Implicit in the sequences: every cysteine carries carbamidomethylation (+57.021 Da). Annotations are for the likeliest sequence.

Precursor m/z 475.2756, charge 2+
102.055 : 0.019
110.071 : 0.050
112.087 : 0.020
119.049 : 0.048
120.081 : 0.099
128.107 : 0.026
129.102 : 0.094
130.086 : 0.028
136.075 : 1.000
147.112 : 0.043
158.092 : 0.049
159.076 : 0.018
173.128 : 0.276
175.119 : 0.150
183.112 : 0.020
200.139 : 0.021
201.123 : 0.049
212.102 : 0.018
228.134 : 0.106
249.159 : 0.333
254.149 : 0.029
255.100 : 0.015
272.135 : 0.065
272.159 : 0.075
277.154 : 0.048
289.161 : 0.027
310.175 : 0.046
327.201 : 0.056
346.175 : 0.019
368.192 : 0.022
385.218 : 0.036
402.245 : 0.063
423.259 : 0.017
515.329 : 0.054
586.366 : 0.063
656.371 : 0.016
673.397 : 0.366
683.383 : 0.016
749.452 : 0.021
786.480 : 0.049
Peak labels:
- 112.087: immonium R-NH3
- 136.075: immonium Y
- 158.092: y1-NH3
- 159.076: int. SA
- 173.128: int. LS-CO
- 175.119: y1
- 183.112: int. LS-H2O
- 200.139: int. LN-CO
- 201.123: int. LS
- 228.134: int. LN
- 249.159: a2
- 254.149: int. LSA-H2O
- 272.135: y2-NH3
- 272.159: int. LSA
- 277.154: b2
- 289.161: y2
- 346.175: b3-H2O
- 385.218: y3-NH3
- 402.245: y3
- 515.329: y4
- 586.366: y5
- 656.371: y6-NH3
- 673.397: y6
- 786.480: y7
Sequences that fit:
1. YLSAILNR (99%)
PTMs: none
Formula: C43H72N12O12
Calculated monoisotopic mass: 948.5393 Da
Precursor mass error: -2.8 ppm
Intensity explained: 83%
Protein: Albumin (Alb, P02770)
Position in protein: 476-483
Observed mass: 948.537 Da
Cleavage: one end was not made by the enzyme

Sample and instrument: The sample analysed here came from Rattus norvegicus. Sample conditions: method: nanoLC-MS/MS, data-dependent acquisition, label-free. Digestion enzyme: trypsin.